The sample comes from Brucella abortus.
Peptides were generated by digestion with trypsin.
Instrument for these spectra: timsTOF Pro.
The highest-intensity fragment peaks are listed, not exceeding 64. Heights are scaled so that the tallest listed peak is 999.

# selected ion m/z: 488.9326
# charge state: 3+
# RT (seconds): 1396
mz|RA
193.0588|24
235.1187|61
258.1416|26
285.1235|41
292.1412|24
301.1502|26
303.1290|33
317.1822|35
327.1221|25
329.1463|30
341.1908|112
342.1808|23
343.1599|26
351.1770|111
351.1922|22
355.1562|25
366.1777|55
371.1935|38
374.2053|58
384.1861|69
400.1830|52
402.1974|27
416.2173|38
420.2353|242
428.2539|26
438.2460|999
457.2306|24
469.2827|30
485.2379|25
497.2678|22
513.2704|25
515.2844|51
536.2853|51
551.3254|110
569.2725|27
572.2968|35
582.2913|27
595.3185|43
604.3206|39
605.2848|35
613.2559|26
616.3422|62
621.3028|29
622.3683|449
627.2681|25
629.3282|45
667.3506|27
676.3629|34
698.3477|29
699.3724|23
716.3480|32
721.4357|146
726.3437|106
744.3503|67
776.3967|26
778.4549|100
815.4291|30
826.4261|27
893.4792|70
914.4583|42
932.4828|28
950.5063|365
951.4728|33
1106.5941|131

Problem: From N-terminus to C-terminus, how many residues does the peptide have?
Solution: The peptide has 16 residues.

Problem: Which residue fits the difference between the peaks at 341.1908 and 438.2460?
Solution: They sit 97.0552 apart, and that matches proline (P) (residue mass 97.0528).

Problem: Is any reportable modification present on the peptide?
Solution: Yes. To report: deamidation on N8.

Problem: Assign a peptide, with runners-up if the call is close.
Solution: LGSTGVGN(deam)GVAIPHGK (firm)

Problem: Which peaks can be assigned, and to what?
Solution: 235.12 internal PH | 258.14 b3 | 292.14 internal PHG | 303.13 internal GSTG | 329.15 internal GVGN(deam) | 341.19 y3 | 343.16 internal N(deam)GVA | 416.22 b5 | 420.24 y4-H2O | 438.25 y4 | 497.27 b6-H2O | 515.28 b6 | 551.33 y5 | 572.30 b7 | 595.32 y13-H2O++ | 604.32 y13++ | 622.37 y6 | 667.35 y15-H2O++ | 676.36 y15++ | 721.44 y7 | 726.34 b9-H2O | 744.35 b9 | 778.45 y8 | 893.48 y9 | 914.46 b11 | 950.51 y10 | 1106.59 y12